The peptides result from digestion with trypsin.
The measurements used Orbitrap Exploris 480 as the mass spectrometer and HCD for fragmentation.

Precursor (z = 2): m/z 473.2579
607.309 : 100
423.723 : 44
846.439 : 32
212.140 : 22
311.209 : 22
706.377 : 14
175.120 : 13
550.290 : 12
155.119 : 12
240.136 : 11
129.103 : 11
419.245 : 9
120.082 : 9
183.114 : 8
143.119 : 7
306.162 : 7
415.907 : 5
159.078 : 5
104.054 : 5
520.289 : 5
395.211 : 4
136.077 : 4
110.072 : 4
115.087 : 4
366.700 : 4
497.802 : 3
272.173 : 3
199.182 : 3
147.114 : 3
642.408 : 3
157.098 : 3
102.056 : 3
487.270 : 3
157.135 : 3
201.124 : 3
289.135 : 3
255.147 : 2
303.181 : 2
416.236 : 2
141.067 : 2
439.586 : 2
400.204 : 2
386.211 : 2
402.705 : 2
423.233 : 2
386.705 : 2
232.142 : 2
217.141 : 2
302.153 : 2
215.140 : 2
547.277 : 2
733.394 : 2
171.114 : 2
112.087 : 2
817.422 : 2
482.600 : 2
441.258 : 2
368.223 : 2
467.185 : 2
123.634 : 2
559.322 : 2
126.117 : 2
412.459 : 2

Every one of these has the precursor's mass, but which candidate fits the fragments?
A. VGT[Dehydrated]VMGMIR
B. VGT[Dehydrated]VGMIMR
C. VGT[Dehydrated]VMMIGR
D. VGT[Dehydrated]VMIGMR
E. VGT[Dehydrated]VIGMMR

B, which is VGT[Dehydrated]VGMIMR. Compare the matched b and y ions: 9 for A, 11 for B, 9 for C, 9 for D and 9 for E.

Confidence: highly likely
Peak identities:
y5 607.309
y8++ 423.723
y8 846.439
a3 212.140
y6 706.377
y1 175.120
y4 550.290
internal T[Dehydrated]V-CO 155.119
b3 240.136
a2 129.103
y3 419.245
internal T[Dehydrated]V 183.114
y2 306.162
Imm-M 104.054
y7++ 395.211
b2 157.098
y2-NH3 289.135
internal GT[Dehydrated] 141.067
internal GMI 302.153
Imm-R-NH3 112.087